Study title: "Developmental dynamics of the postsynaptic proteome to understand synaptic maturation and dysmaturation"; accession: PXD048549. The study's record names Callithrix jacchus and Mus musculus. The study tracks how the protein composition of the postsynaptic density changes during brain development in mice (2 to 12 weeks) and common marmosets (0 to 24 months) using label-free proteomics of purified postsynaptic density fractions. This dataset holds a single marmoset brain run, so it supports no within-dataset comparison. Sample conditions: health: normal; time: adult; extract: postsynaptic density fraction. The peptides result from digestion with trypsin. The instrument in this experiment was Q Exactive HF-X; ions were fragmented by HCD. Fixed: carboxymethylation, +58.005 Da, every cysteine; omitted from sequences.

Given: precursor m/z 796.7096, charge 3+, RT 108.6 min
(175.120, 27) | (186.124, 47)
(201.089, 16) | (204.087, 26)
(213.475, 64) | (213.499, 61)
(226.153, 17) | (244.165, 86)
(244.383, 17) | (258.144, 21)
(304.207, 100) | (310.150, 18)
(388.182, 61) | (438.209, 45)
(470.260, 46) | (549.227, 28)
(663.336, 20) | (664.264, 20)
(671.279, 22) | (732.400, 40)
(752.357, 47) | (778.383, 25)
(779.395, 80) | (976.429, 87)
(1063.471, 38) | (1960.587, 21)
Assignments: b2 186.124 | y2-H2O 226.153 | y2 244.165 | HAT internal 310.150 | b4 388.182 | y5 549.227 | b13^2 663.336 | y6 664.264 | y9 976.429 | y10 1063.471
Leading candidate: GKSDPYHATTGPLSPSKDCGSPK 90%
Modifications: only the fixed ones | Chemical formula: C101H158N28O37S | Calculated mass: 2387.1063 Da | Precursor mass error: +0.3 ppm | Explained intensity: 39% | Bond coverage: 7 of 22 | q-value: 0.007 | From protein: Gap junction protein (GJA1, A0A5F4W909) | Protein positions: 255-277 | Order not shown by the fragments: G1-K2, S3-D4, P5-L13, P15-K17, C19-S21, P22-K23